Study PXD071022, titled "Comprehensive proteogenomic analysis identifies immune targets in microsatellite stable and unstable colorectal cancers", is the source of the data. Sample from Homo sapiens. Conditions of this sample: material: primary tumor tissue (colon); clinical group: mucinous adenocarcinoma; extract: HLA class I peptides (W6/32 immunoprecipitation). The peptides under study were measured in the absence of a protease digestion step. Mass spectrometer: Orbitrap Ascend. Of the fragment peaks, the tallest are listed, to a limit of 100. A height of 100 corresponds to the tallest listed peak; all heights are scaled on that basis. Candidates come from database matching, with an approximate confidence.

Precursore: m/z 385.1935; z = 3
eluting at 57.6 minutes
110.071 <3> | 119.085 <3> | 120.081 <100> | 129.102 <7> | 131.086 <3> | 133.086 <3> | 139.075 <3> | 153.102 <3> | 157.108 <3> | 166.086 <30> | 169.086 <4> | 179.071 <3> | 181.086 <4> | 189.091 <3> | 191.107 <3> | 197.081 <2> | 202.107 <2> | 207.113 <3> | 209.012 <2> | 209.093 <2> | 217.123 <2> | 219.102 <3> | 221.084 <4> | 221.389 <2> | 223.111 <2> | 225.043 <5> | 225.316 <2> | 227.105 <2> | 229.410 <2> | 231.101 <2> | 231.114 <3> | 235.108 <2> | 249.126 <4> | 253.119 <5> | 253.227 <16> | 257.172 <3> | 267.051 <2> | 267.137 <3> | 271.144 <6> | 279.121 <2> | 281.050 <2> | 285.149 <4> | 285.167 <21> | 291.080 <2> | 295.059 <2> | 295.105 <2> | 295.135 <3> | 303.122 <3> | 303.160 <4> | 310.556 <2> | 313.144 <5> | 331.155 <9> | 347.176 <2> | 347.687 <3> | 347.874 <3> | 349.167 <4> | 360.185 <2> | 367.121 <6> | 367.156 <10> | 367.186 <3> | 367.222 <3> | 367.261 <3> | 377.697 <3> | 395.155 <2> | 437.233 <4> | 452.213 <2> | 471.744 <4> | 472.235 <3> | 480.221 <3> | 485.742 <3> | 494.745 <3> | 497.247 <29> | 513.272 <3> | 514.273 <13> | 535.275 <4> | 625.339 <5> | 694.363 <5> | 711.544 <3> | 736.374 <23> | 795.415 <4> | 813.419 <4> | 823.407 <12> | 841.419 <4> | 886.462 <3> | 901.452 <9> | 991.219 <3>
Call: RQPDKEFSF
ID confidence: 0.99
Mods: none
Molecular formula: C52H76N14O16
Error: +2.0 ppm
Matched intensity: 48%
Bonds covered: 6 of 8
Protein match: Cdc42 effector protein 4 (CDC42EP4, Q9H3Q1)
Order not shown by the fragments: R1-Q2, P3-D4
What each peak is: imm F = 120.081, y1 = 166.086, b4 = 497.247, b6-H2O = 736.374, b2 = 285.167, b7 = 901.452, y2 = 253.119, b5 = 625.339, b4++ = 249.126, b8-H2O++ = 485.742, b6++ = 377.697, b4-NH3 = 480.221, b8++ = 494.745, a2 = 257.172, y2-H2O = 235.108